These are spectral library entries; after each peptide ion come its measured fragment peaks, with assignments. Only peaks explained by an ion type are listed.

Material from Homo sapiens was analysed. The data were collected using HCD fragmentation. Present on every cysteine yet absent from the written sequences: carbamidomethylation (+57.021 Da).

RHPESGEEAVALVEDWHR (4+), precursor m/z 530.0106
(110.072,12) [immonium H];
(143.118,7) [internal AV-28];
(157.134,14) [internal AL-28];
(171.113,7) [internal AV];
(175.119,37) [y1];
(185.129,10) [internal AL];
(199.108,7) [internal PE-28];
(201.087,7) [internal EA];
(201.124,18) [internal VE-28];
(227.102,10) [internal PE];
(229.119,8) [internal VE];
(266.173,7) [a2];
(277.141,10) [b2-17];
(294.168,52) [b2];
(312.178,11) [y2];
(332.662,6) [b6^2];
(362.662,7) [y5-18^2];
(397.186,17) [b7^2];
(421.202,6) [y6^2];
(452.699,7) [b8-18^2];
(453.200,7) [b8-18^2+i];
(461.705,49) [b8^2];
(488.219,14) [b9-18^2];
(497.224,100) [b9^2];
(498.262,56) [y3];
(520.265,13) [b4];
(546.758,23) [b10^2];
(582.277,17) [b11^2];
(613.284,32) [y4];
(629.244,7) [internal PESGEE];
(664.317,10) [b6];
(724.315,9) [y5-18];
(742.328,53) [y5];
(793.361,10) [b7];
(841.397,33) [y6];
(922.412,11) [b8];
(954.482,16) [y7];
(993.440,29) [b9];
(1025.520,18) [y8]
ID confidence: 99%

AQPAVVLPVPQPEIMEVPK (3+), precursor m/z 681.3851
(141.103,4) [internal PA-28];
(169.097,17) [internal PA];
(169.134,9) [internal PV-28];
(183.077,18) [b2-17];
(197.129,6) [internal PV];
(198.124,16) [internal QP-28];
(200.103,29) [b2];
(211.145,4) [internal LP];
(226.119,72) [internal QP];
(226.155,4) [y2-18];
(227.103,7) [internal PE];
(244.166,21) [y2];
(268.166,36) [internal PAV];
(310.213,5) [internal VLP];
(343.235,5) [y3];
(367.234,41) [internal PAVV];
(368.193,3) [b4];
(396.226,4) [internal QPAV];
(422.239,4) [internal PVPQ];
(452.216,3) [internal PQPE];
(467.262,8) [b5];
(471.753,14) [y8^2];
(480.319,37) [internal PAVVL];
(526.775,4) [y9-18^2];
(565.302,5) [internal PQPEI];
(566.330,16) [b6];
(575.794,6) [y10-17^2];
(577.372,13) [internal PAVVLP];
(584.309,25) [y10^2];
(600.271,17) [internal PEIME];
(603.319,4) [y5];
(679.414,19) [b7];
(696.342,3) [internal PQPEIM];
(699.340,25) [internal PEIMEV];
(716.403,7) [y6];
(738.912,3) [y13^2];
(739.414,4) [y13^2+i];
(776.473,4) [b8];
(845.444,4) [y7];
(875.540,4) [b9];
(942.498,100) [y8];
(1053.533,3) [y9-17];
(1167.611,39) [y10];
(1363.732,19) [y12]
ID confidence: 99%

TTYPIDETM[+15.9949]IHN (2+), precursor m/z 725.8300
(110.072,7) [immonium H];
(136.076,100) [immonium Y];
(175.108,11) [a2];
(183.150,32) [internal PI-28];
(185.093,27) [b2-18];
(203.103,18) [b2];
(211.145,11) [internal PI];
(233.129,6) [internal YP-28];
(251.151,2) [internal IH];
(261.123,8) [internal YP];
(270.120,21) [y2];
(326.172,10) [internal PID];
(348.157,30) [b3-18];
(374.207,2) [internal YPI];
(383.204,7) [y3];
(455.215,5) [internal PIDE];
(489.235,2) [internal YPID];
(493.161,2) [internal DETM[+15.9949]];
(511.252,14) [y9-64^2];
(530.243,4) [y4];
(534.245,2) [y9-18^2];
(534.741,6) [y9-17^2];
(543.252,74) [y9^2];
(592.785,8) [y10-64^2];
(616.272,2) [y10-17^2];
(624.784,29) [y10^2];
(631.287,14) [y5];
(696.334,2) [y6-64];
(703.295,8) [internal PIDETM[+15.9949]];
(742.323,2) [y6-18];
(743.301,6) [y6-17];
(760.332,10) [y6];
(811.359,14) [y7-64];
(857.352,2) [y7-18];
(858.336,5) [y7-17];
(875.359,41) [y7];
(924.441,6) [y8-64];
(988.442,14) [y8];
(1021.499,32) [y9-64];
(1067.480,3) [y9-18];
(1068.477,6) [y9-17];
(1085.496,61) [y9];
(1184.560,4) [y10-64];
(1248.557,6) [y10]
ID confidence: 99%